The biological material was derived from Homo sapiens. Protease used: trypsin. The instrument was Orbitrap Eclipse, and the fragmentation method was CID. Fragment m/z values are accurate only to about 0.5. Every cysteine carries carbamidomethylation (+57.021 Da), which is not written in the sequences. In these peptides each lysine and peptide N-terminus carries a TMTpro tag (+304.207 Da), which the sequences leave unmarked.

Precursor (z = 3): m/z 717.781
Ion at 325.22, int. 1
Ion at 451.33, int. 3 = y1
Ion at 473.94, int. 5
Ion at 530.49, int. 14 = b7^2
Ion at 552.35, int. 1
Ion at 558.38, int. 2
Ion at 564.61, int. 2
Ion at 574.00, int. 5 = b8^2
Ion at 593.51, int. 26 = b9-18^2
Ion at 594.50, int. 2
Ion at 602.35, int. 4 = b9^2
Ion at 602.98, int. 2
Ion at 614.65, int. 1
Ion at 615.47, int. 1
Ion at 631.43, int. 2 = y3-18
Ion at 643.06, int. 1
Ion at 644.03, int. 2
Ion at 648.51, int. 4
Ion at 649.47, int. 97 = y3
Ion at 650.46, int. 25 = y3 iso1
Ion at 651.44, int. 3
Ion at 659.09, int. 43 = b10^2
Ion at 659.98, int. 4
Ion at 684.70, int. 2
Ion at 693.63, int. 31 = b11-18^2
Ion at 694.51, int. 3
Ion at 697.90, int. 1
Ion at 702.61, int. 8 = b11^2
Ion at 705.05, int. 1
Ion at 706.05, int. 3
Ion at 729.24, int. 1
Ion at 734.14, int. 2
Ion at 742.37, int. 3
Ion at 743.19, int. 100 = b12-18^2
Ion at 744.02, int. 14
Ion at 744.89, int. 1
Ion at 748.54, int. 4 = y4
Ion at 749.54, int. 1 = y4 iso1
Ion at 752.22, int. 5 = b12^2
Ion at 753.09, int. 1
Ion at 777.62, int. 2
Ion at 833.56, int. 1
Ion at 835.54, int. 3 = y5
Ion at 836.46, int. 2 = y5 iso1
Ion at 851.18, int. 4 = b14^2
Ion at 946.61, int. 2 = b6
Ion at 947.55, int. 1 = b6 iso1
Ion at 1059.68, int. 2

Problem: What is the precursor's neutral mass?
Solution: 2150.321 Da, i.e. (m/z − 1.00728) × 3.

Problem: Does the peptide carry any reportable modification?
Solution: No reportable modification.

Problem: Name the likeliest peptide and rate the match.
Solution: STLLNILSGLSVPTK
Estimated confidence: 0.99
Other contenders: none close

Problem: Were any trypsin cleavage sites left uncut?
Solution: No missed sites.

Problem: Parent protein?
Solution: ABC-type organic anion transporter ABCA8 (ABCA8, O94911), residues 523 to 537.

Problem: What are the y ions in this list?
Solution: y1, y3, y4 and y5.